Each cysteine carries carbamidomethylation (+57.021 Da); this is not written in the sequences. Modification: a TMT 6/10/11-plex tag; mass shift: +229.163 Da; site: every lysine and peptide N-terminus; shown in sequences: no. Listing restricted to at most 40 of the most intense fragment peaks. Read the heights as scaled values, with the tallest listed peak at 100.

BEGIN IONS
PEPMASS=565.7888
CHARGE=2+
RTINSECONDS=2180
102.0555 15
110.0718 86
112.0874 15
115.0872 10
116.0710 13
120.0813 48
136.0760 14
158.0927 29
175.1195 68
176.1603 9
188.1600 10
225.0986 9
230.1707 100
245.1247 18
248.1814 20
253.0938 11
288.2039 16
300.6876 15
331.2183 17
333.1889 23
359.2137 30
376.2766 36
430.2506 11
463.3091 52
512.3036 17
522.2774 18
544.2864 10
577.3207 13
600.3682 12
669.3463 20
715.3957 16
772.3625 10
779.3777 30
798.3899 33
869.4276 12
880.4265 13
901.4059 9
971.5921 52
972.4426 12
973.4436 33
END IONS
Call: EYFEASR
P(correct): 99%
Mods: only the fixed ones
Elemental formula: C48[13C]4H76N11[15N]O16
Bonds covered: 6 of 6
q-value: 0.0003
Protein: Collagen type VI alpha 6 chain (COL6A6, I3J105)
Position in protein: 1348-1354
Protein's organism: Oreochromis niloticus
Order taken from the database: none
Labelled peaks: 102.0555 [Imm-E], 112.0874 [Imm-R-NH3], 120.0813 [Imm-F], 136.0760 [Imm-Y], 158.0927 [y1-NH3], 175.1195 [y1], 230.1707 [whole tag], 245.1247 [y2-NH3], 331.2183 [a1], 333.1889 [y3], 359.2137 [b1], 522.2774 [b2], 669.3463 [b3], 772.3625 [y6], 798.3899 [b4], 869.4276 [b5]

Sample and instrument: The sample was sourced from Oreochromis niloticus niloticus. Tissue lysis in urea/SDS, reduction, alkylation, trypsin digestion, TMT labelling, pooling, high-pH reversed-phase fractionation, then nanoLC C18 with Q Exactive MS/MS (m/z 350-1300). Recorded for this sample: fraction: 5. Protease used: trypsin. Run on Q Exactive, fragmented with HCD.